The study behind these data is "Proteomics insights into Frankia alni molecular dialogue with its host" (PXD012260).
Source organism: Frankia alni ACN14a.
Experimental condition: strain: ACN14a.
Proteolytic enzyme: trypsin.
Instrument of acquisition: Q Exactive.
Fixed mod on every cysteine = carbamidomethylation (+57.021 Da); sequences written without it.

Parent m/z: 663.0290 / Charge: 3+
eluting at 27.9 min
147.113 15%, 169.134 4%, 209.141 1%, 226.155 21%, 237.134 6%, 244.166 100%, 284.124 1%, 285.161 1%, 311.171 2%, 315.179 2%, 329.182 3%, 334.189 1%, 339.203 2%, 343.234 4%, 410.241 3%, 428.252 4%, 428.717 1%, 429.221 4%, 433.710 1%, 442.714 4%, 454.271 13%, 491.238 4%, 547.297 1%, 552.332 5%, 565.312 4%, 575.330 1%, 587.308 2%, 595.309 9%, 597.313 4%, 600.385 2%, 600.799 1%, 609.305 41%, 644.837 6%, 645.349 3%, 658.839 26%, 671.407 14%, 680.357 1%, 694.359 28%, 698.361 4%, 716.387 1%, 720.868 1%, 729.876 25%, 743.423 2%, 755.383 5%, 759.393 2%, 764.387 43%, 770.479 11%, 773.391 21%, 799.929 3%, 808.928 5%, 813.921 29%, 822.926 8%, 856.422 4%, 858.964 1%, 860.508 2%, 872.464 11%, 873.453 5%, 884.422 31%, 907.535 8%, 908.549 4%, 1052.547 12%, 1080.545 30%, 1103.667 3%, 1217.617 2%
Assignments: {"147.113": "y1", "209.141": "int(VH-CO)", "226.155": "y2-H2O", "237.134": "int(VH)", "244.166": "y2", "284.124": "int(GEP)", "315.179": "b3", "329.182": "int(VAAS)", "334.189": "int(PVH)", "343.234": "y3", "429.221": "b4", "433.710": "b9-H2O^2", "442.714": "b9^2", "454.271": "y9^2", "491.238": "b10^2", "552.332": "y11^2", "575.330": "int(PVHVAA)", "597.313": "b6", "609.305": "b12^2", "658.839": "b13^2", "671.407": "y7", "694.359": "b14^2", "698.361": "b7", "720.868": "b15-H2O^2", "729.876": "b15^2", "755.383": "b8", "764.387": "b16-H2O^2", "770.479": "y8", "773.391": "b16^2", "813.921": "b17-H2O^2", "822.926": "b17^2", "856.422": "a9", "872.464": "b18^2", "884.422": "b9", "907.535": "y9", "1052.547": "a11", "1080.545": "b11", "1103.667": "y11"}
Top candidate: TGRNPATGEPVHVAASVVPK
Est. probability: 99%
PTMs: none; Theoretical neutral mass: 1986.0647 Da; Intensity explained: 88%; Bonds covered: 16 of 19; Source protein: DNA-binding protein HU-beta, NS1 (HU-1) (hupB, Q0RDK9); Protein positions: 59-78; Species: Frankia alni